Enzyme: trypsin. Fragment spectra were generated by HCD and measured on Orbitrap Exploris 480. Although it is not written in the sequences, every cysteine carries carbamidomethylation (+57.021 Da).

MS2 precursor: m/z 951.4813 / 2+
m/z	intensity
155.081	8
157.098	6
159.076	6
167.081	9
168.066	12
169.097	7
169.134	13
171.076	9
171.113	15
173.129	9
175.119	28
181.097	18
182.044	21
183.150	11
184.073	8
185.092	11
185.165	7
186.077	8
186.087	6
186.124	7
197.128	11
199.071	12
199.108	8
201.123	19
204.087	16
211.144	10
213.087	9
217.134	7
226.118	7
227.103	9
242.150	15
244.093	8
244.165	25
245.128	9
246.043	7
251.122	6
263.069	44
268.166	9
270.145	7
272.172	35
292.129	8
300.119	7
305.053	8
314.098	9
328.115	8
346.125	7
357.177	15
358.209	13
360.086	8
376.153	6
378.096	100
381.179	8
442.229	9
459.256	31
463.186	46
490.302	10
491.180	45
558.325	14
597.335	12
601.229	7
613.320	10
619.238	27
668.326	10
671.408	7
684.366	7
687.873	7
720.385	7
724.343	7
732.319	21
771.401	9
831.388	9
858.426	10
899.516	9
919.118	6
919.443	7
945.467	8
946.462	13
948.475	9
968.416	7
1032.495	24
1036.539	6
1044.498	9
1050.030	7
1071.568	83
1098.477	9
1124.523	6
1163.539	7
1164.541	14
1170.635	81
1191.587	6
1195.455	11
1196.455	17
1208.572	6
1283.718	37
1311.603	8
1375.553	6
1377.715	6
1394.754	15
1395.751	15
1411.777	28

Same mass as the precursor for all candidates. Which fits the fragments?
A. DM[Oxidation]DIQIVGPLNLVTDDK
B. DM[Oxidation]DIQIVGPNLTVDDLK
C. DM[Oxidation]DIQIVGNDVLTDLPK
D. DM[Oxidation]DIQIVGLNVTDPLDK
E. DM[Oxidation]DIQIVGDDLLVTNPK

E

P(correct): 0.99
Annotation:
| m/z | ion |
|---|---|
| 157.098 | int. VG |
| 173.129 | int. VT-CO |
| 199.071 | b2-CH4SO |
| 201.123 | int. VT |
| 242.150 | int. IQ |
| 244.165 | y2 |
| 263.069 | b2 |
| 314.098 | b3-CH4SO |
| 357.177 | int. DIQ |
| 358.209 | y3 |
| 360.086 | b3-H2O |
| 376.153 | int. M[Oxidation]DI |
| 378.096 | b3 |
| 442.229 | y4-NH3 |
| 459.256 | y4 |
| 463.186 | a4 |
| 491.180 | b4 |
| 558.325 | y5 |
| 601.229 | b5-H2O |
| 619.238 | b5 |
| 668.326 | b6-CH4SO |
| 671.408 | y6 |
| 732.319 | b6 |
| 831.388 | b7 |
| 899.516 | y8 |
| 1071.568 | y10 |
| 1170.635 | y11 |
| 1283.718 | y12 |
| 1394.754 | y13-NH3 |
| 1395.751 | y13-NH3 13C |
| 1411.777 | y13 |